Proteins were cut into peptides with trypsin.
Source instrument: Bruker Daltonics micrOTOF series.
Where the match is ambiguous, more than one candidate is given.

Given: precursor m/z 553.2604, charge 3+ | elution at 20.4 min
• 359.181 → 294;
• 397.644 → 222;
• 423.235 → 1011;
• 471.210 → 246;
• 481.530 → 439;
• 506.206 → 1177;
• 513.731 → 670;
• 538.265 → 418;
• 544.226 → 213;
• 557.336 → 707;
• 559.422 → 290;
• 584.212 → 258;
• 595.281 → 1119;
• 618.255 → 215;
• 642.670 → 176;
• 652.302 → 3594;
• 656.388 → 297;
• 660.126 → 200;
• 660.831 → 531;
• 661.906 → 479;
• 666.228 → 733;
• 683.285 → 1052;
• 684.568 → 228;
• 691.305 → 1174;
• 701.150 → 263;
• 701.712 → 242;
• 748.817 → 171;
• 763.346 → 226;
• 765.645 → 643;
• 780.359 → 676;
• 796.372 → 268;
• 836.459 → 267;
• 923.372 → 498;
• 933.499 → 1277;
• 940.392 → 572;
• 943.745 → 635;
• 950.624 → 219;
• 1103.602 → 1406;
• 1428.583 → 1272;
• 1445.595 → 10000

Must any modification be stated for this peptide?
Yes, report oxidation on M6 and carbamidomethylation on C7.

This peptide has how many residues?
Residues: 14.

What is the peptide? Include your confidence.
{"VIPNFM[Oxidation]C[Carbamidomethyl]QGGDFTR": "almost certain, 98%"}

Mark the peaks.
423.235 y3 | 506.206 PNFM[Oxidation] internal | 538.265 y4 | 544.226 y9²⁺ | 595.281 y5 | 652.302 y6 | 763.346 y7-NH3 | 780.359 y7 | 923.372 y8-NH3 | 940.392 y8 | 1428.583 y12-NH3 | 1445.595 y12

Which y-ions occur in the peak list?
y3, y4, y5, y6, y7, y8, y9 and y12.

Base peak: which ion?
m/z 1445.595 = y12; the last 12 residues (PNFMCQGGDFTR), charge 1+.